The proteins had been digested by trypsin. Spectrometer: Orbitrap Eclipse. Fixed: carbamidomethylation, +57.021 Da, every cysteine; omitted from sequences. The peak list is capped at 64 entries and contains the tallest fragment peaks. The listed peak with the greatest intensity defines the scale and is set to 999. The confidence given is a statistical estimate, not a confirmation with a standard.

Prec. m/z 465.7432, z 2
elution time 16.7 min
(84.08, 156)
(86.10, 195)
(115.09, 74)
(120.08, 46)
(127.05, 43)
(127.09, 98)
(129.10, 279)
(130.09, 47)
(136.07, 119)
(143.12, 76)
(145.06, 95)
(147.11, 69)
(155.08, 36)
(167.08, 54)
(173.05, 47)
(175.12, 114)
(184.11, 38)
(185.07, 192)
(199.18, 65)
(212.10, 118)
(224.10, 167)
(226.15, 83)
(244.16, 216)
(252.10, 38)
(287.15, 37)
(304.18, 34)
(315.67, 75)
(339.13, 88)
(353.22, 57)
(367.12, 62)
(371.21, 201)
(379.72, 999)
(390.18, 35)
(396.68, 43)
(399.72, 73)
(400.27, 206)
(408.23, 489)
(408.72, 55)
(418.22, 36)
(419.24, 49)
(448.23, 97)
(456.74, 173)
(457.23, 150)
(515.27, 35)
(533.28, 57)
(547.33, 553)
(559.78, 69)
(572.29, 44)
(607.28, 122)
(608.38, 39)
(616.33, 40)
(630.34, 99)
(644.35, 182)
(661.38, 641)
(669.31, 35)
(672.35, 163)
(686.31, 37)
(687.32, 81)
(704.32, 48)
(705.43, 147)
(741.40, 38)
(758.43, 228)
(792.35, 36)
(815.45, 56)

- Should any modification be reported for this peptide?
  Yes. What should be reported: deamidation on N1.

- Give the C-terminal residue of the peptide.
  Lysine (K)

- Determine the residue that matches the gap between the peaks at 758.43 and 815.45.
  The spacing of 57.02 matches glycine (G), whose residue mass is 57.02.

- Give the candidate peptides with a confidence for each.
  N(deam)GPNFRPK, probability 99%

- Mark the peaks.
  147.11 -> y1 | 244.16 -> y2 | 400.27 -> y3 | 547.33 -> y4 | 661.38 -> y5 | 758.43 -> y6 | 379.72 -> y6(2+) | 815.45 -> y7 | 408.23 -> y7(2+) | 173.05 -> b2 | 687.32 -> b6 | 129.10 -> y1-H2O | 130.09 -> y1-NH3 | 226.15 -> y2-H2O | 644.35 -> y5-NH3 | 741.40 -> y6-NH3 | 371.21 -> y6-NH3(2+) | 399.72 -> y7-NH3(2+) | 252.10 -> b3-H2O | 367.12 -> b4-NH3 | 669.31 -> b6-H2O | 145.06 -> a2 | 456.74 -> p-H2O(2+) | 457.23 -> p-NH3(2+) | 127.09 -> internal GP-CO | 155.08 -> internal GP | 184.11 -> internal PN-CO | 212.10 -> internal PN | 304.18 -> internal FR | 418.22 -> internal NFR | 515.27 -> internal PNFR | 84.08 -> imm(K-NH3) | 120.08 -> imm(F)